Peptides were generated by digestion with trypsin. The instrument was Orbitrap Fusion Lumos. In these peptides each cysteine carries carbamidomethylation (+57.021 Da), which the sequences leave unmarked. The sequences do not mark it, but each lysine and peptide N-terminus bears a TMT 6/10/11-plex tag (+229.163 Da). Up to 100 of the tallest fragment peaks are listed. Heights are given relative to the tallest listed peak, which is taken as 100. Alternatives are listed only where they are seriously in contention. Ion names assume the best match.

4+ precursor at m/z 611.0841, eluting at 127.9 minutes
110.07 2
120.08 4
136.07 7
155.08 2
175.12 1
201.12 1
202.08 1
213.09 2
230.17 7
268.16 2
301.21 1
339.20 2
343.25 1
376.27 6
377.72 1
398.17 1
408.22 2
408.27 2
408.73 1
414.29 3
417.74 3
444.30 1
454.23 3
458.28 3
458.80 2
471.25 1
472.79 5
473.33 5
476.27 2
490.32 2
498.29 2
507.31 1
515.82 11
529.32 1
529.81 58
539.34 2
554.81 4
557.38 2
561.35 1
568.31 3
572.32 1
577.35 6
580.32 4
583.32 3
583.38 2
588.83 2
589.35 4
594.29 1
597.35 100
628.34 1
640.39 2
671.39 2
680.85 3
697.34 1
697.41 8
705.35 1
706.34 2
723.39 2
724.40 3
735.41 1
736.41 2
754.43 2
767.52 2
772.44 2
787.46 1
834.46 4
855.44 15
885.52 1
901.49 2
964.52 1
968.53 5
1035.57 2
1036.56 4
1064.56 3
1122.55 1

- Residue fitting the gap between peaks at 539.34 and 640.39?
  The gap comes to 101.05. The residue that fits is threonine (T), residue mass 101.05.

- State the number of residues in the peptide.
  Residues: 17.

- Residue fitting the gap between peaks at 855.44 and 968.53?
  A gap of 113.09 fits leucine or isoleucine (L/I), residue mass 113.08.

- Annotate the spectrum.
  376.27 = y1 +K; 539.34 = y2 +Y; 640.39 = y3 +T; 697.41 = y4 +G; 834.46 = y5 +H; 417.74 = y5(2+); 580.32 = y8(2+) +PDI; 680.85 = y10(2+) +SN; 301.21 = b1 +A; 414.29 = b2 +L; 577.35 = b3 +Y; 855.44 = b5 +YD; 968.53 = b6 +L; 408.73 = y5-H2O(2+); 110.07 = H immonium; 136.07 = Y immonium; 230.17 = whole tag

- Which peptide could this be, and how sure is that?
  ALYYDLISNPDIHGTYK
Reliability: 99%

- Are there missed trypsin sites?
  Count: 0.